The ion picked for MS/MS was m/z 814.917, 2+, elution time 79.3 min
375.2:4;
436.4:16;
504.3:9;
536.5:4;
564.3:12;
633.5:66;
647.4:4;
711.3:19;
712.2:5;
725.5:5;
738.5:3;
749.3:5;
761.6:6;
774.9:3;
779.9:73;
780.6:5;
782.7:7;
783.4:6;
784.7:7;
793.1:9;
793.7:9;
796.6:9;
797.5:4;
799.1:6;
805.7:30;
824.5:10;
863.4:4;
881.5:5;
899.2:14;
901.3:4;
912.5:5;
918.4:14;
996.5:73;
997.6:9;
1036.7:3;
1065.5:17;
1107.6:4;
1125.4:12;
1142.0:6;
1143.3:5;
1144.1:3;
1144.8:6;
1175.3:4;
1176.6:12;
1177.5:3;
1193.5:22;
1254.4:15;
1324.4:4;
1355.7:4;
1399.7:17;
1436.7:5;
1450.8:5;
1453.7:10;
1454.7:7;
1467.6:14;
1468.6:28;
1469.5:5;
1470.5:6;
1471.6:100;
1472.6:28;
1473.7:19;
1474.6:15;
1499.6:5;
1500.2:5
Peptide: (+304.21)-MQFLGDEETVR 0.99
Modified residues: a TMTpro tag on the N-terminus; Calculated mass: 1627.8200 Da; Intensity explained: 45%; Bond coverage: 9 of 10; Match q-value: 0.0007; From protein: Phosphoglycerate mutase 1 (Pgam1, Q9DBJ1); Residues: 230-240; Precursor neutral mass: 1627.819 Da
Identified fragments:
375.2:4 (y3);
436.4:16 (b1);
504.3:9 (y4);
536.5:4 (a2);
564.3:12 (b2);
633.5:66 (y5);
647.4:4 (?);
711.3:19 (b3);
712.2:5 (b3 iso1);
725.5:5 (?);
738.5:3 (?);
749.3:5 (?);
761.6:6 (?);
774.9:3 (?);
779.9:73 (?);
780.6:5 (?);
782.7:7 (?);
783.4:6 (?);
784.7:7 (?);
793.1:9 (?);
793.7:9 (?);
796.6:9 (a4);
797.5:4 (?);
799.1:6 (?);
805.7:30 (precursor-H2O++);
824.5:10 (b4);
863.4:4 (b5-H2O);
881.5:5 (b5);
899.2:14 (?);
901.3:4 (?);
912.5:5 (?);
918.4:14 (y8);
996.5:73 (b6);
997.6:9 (b6 iso1);
1036.7:3 (?);
1065.5:17 (y9);
1107.6:4 (b7-H2O);
1125.4:12 (b7);
1142.0:6 (?);
1143.3:5 (?);
1144.1:3 (?);
1144.8:6 (?);
1175.3:4 (?);
1176.6:12 (y10-NH3);
1177.5:3 (y10-NH3 iso1);
1193.5:22 (y10);
1254.4:15 (b8);
1324.4:4 (?);
1355.7:4 (b9);
1399.7:17 (?);
1436.7:5 (b10-H2O);
1450.8:5 (?);
1453.7:10 (?);
1454.7:7 (?);
1467.6:14 (?);
1468.6:28 (?);
1469.5:5 (?);
1470.5:6 (?);
1471.6:100 (?);
1472.6:28 (?);
1473.7:19 (?);
1474.6:15 (?);
1499.6:5 (?);
1500.2:5 (?)

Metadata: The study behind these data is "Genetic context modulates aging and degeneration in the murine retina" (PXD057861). Taxonomy: Mus musculus. Recorded for this sample: material: retina; mixed conditions: nine mouse strains at 4, 12 and 18 months, both sexes, plus pooled carrier channel. Digestion enzyme: trypsin. Precursors were fragmented using CID; instrument: Orbitrap Eclipse. Fragment m/z values are accurate only to about 0.5.